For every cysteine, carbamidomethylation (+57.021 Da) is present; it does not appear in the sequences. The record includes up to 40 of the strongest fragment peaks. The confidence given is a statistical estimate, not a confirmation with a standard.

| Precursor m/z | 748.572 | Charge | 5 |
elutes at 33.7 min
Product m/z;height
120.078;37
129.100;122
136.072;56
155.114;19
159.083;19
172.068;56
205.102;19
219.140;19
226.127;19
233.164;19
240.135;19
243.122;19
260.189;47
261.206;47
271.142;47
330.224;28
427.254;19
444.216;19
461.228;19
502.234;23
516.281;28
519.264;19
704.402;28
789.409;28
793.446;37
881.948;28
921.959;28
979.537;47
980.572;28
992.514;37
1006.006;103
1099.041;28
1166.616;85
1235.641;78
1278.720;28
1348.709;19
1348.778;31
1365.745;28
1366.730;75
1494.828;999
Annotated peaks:
- y16++, 921.959
- y18++ +PA, 1006.006
- y20++ +GE, 1099.041
- b3 +GNV, 271.142
- b5 +FT, 519.264
- y1-H2O, 129.100
- y25-H2O++, 1348.709
- b5-NH3, 502.234
- imm F, 120.078
Top candidate: GNVFTNYQTGTVLFGEPATNAQHSFFQLVHQGTK [60%]
Observed mass: 3737.824 Da

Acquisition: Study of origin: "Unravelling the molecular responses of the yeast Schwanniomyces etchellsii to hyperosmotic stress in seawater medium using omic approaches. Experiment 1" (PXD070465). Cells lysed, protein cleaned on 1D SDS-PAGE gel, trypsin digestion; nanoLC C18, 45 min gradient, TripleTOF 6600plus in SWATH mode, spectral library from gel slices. Sample details: organism: Schwanniomyces etchellsii; strain: CECT 11406; material: yeast cells. Enzyme: trypsin. The spectra were recorded on TripleTOF 6600+.